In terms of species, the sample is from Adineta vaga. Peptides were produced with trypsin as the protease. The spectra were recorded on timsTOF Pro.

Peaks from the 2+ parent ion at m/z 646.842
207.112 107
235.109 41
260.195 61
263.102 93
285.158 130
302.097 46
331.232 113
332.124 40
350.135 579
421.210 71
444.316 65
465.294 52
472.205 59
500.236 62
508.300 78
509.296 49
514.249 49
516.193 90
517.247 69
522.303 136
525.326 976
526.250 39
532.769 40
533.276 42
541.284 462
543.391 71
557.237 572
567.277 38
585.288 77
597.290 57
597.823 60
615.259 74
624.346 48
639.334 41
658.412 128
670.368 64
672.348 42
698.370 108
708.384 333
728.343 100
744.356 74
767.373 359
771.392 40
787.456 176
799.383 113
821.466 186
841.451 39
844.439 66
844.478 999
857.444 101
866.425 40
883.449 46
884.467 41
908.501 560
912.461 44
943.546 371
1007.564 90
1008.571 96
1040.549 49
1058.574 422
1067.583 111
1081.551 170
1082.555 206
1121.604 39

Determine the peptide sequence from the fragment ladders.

The precursor, m/z 646.842 with charge state 2+, has neutral mass 1291.669 Da.

y ladder, starting at 19.018 for water plus a proton, read from the C-terminus:
y2 260.195: +241.177 = maybe K + L/I; order not shown
y3 331.232: +71.037 = A
y4 444.316: +113.084 = L/I
y5 543.391: +99.075 = V
y6 658.412: +115.021 = D
y7 787.456: +129.044 = E
y8 844.478: +57.022 = G
y9 943.546: +99.068 = V
y10 1058.574: +115.028 = D
Whole peptide (MH+) minus the last y ion: 234.10 = maybe A + Y, or F + S, or H + P; order not shown

Here is the b series, read from the N-terminus and starting from a proton (1.007):
b2 235.109: +234.102 = maybe A + Y, or F + S, or H + P; order not shown
b3 350.135: +115.026 = D

So far the sequence reads (234.102 Da)DVGEDVLA(241.177 Da), with masses in place of the unread parts. I and L are not distinguished.

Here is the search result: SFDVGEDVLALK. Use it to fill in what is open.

The gap of 234.102 is SF, calculated 234.100.
The gap of 241.177 is LK, calculated 241.179.
The whole peptide comes to 1291.666 Da, against 1291.669 measured.

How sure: 99%
What each peak is:
ion	m/z
y2 +LK	260.195
y3 +A	331.232
y4 +L	444.316
y5 +V	543.391
y6 +D	658.412
y7 +E	787.456
y8 +G	844.478
y9 +V	943.546
y10 +D	1058.574
b2 +SF	235.109
b3 +D	350.135
b3-18	332.124
a2	207.112
internal GED	302.097
Looks chimeric with: VANVSLWALYR (2+), giving b3 285.158, y4 522.303, y5 708.384, y6 821.466, y7 908.501, y8 1007.564, y9 1121.604